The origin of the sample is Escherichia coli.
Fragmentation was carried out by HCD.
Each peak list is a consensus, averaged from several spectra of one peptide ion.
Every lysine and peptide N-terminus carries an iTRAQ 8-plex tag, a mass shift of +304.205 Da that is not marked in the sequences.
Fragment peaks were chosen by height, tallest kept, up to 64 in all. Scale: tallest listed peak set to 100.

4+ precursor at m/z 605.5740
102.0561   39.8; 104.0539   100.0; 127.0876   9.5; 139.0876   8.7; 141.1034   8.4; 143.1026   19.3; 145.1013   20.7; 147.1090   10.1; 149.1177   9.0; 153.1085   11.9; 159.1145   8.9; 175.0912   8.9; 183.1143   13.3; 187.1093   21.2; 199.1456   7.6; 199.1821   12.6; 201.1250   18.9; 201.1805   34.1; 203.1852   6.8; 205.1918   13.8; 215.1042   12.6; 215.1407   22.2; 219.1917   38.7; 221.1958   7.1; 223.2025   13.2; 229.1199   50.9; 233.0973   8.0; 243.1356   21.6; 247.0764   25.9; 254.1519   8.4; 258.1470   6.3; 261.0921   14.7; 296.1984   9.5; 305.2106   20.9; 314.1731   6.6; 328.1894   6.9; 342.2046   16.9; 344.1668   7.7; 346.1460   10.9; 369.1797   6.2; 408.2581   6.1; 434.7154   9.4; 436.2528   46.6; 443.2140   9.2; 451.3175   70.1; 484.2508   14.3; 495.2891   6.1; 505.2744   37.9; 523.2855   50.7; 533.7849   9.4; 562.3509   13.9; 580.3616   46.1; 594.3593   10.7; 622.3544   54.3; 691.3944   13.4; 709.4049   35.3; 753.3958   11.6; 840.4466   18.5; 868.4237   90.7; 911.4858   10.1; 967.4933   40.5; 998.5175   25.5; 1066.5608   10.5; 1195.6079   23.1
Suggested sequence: MSVMDVVELISAMEEK
Confidence in the match: confident
PTMs: only the fixed ones | Formula: C90[13C]14H179N23[15N]2O33S3 | Intensity explained: 78% | Taxon: Escherichia coli
Fragment ions:
mz,ion
102.06,E immonium
104.05,M immonium
159.11,internal SV-CO
183.11,internal IS-H2O
187.11,internal SV
199.15,internal VV
201.13,internal IS
215.10,internal DV
215.14,internal EL-CO
229.12,internal VE
233.10,internal ME-CO
243.14,internal EL
247.08,internal MD
261.09,internal ME
305.21,intact tag
314.17,internal DVV
328.19,internal VVE
342.20,internal VEL
346.15,internal VMD
408.26,a1
436.25,b1
443.21,internal DVVE
451.32,y1
495.29,a2
505.27,b2-H2O
523.29,b2
562.35,y2-H2O
580.36,y2
594.36,a3
622.35,b3
691.39,y3-H2O
709.40,y3
753.40,b4
840.45,y4
868.42,b5
911.49,y5
967.49,b6
998.52,y6
1066.56,b7
1195.61,b8